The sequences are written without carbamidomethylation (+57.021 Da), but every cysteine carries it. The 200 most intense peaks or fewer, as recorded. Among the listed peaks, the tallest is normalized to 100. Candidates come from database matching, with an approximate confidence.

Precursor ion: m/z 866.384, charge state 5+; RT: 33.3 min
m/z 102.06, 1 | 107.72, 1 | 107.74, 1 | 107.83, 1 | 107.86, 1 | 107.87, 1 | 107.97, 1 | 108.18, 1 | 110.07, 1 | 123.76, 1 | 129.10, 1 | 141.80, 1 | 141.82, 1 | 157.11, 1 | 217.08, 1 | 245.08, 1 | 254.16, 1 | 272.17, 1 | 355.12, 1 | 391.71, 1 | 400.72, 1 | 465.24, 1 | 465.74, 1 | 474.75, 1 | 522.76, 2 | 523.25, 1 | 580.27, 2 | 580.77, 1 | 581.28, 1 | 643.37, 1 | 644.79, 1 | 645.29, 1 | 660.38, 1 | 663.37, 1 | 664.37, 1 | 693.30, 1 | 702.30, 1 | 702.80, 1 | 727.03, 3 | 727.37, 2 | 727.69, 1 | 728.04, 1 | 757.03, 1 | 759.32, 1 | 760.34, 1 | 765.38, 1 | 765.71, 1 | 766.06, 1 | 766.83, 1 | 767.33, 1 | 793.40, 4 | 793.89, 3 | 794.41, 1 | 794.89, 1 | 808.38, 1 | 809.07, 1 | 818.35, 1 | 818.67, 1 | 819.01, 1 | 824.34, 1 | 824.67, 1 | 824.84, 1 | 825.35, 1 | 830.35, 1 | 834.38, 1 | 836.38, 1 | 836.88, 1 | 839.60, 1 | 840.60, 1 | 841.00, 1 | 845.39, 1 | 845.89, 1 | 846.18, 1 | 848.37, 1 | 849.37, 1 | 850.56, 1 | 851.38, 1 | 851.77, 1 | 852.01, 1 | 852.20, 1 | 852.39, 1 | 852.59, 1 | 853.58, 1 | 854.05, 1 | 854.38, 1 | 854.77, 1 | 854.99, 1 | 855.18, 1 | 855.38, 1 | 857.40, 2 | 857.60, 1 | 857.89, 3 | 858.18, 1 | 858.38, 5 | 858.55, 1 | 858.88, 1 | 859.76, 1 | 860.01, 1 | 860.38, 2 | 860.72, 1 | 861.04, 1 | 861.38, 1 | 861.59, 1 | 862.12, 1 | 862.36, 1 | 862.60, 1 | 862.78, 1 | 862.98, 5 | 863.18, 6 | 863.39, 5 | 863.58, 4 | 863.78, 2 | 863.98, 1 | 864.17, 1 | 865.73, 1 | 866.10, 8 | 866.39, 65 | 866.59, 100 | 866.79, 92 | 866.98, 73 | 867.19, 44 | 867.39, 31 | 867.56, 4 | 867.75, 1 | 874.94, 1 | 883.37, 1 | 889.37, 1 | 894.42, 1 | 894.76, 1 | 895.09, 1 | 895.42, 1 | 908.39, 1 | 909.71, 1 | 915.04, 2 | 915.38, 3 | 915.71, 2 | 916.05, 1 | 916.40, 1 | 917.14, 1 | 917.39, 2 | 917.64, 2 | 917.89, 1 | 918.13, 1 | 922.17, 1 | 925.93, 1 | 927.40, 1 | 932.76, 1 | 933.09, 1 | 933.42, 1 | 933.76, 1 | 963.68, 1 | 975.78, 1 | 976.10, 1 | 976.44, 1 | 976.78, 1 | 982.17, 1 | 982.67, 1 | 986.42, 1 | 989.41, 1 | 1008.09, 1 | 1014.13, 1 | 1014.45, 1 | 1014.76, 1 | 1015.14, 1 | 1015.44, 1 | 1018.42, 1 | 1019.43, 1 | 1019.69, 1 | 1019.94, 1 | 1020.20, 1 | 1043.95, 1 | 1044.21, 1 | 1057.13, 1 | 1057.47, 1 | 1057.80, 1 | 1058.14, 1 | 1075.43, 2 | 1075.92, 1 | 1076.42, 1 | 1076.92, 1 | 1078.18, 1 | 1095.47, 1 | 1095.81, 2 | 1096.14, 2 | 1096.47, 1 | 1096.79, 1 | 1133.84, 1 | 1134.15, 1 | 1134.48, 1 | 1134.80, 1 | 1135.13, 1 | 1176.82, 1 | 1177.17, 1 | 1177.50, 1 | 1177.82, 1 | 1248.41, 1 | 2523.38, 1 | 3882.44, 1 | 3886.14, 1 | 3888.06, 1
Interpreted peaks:
m/z 102.06: immonium E
m/z 110.07: immonium H
m/z 254.16: b2
m/z 391.71: b7-H2O++
m/z 400.72: b7++
m/z 465.24: b8++
m/z 465.74: b8++ 13C
m/z 522.76: b9++
m/z 580.27: b10++
m/z 580.77: b10++ 13C
m/z 644.79: b11++
m/z 645.29: b11++ 13C
m/z 663.37: b6
m/z 664.37: b6 13C
m/z 693.30: b12-H2O++
m/z 702.30: b12++
m/z 702.80: b12++ 13C
m/z 727.03: y18+++
m/z 727.37: y18+++ 13C
m/z 727.69: y18+++ 13C2
m/z 765.38: y19+++
m/z 765.71: y19+++ 13C
m/z 766.83: b13++
m/z 767.33: b13++ 13C
m/z 793.40: y13++
m/z 793.89: y13++ 13C
m/z 808.38: y20+++
m/z 824.34: b14++
m/z 824.84: b14++ 13C
m/z 862.78: p-H2O^5
m/z 862.98: p-NH3^5
m/z 863.18: p-NH3^5 13C
m/z 863.39: p-NH3^5 13C2
m/z 863.58: p-NH3^5 13C3
m/z 866.39: p^5
m/z 866.59: p^5 13C
m/z 866.79: p^5 13C2
m/z 894.42: y22+++
m/z 894.76: y22+++ 13C
m/z 895.09: y22+++ 13C2
m/z 895.42: y22+++ 13C3
m/z 915.04: b23+++
m/z 915.38: b23+++ 13C
m/z 915.71: b23+++ 13C2
m/z 916.05: b23+++ 13C3
m/z 932.76: y23+++
m/z 933.09: y23+++ 13C
m/z 933.42: y23+++ 13C2
m/z 933.76: y23+++ 13C3
m/z 975.78: y24+++
m/z 1014.13: y25+++
m/z 1057.13: y26+++
m/z 1057.47: y26+++ 13C
m/z 1057.80: y26+++ 13C2
m/z 1058.14: y26+++ 13C3
m/z 1075.43: b18++
m/z 1095.47: y27+++
m/z 1095.81: y27+++ 13C
m/z 1096.14: y27+++ 13C2
m/z 1096.47: y27+++ 13C3
m/z 1176.82: y29+++
Interpretation: RPSHGKHEDDEDEDEEEDQPRPDHPPQRPSRPEQQE
Assignment confidence: 90%
Chemical formula: C175H263N59O71
Bond coverage: 14 of 35
Precursor neutral mass: 4326.884 Da

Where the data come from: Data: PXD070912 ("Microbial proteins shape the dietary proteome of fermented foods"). Protein cleavage by trypsin. Which instrument and fragmentation? Orbitrap Exploris 480 and HCD.